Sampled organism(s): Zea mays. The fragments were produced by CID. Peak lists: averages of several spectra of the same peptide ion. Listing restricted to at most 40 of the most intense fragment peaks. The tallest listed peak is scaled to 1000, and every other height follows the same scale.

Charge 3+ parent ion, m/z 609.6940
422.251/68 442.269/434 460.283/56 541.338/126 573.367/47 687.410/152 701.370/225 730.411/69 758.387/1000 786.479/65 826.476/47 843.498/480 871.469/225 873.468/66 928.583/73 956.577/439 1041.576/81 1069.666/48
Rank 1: KFAIINVGLLGC[Carbamidomethyl]VPVAR (confident)
Molecular formula: C84H143N23O20S; Intensity explained: 96%; Order not fixed by the main ion series: K1-I4, P14-R17
Identified fragments: {"y4": 442.269, "y5 +V": 541.338, "y6 +C[Carbamidomethyl]": 701.370, "y7 +G": 758.387, "y8 +L": 871.469, "y10 +GL": 1041.576, "b4": 460.283, "b5 +I": 573.367, "b6 +N": 687.410, "b7 +V": 786.479, "b8 +G": 843.498, "b8++": 422.251, "b9 +L": 956.577, "b10 +L": 1069.666, "b8-NH3": 826.476, "a9": 928.583}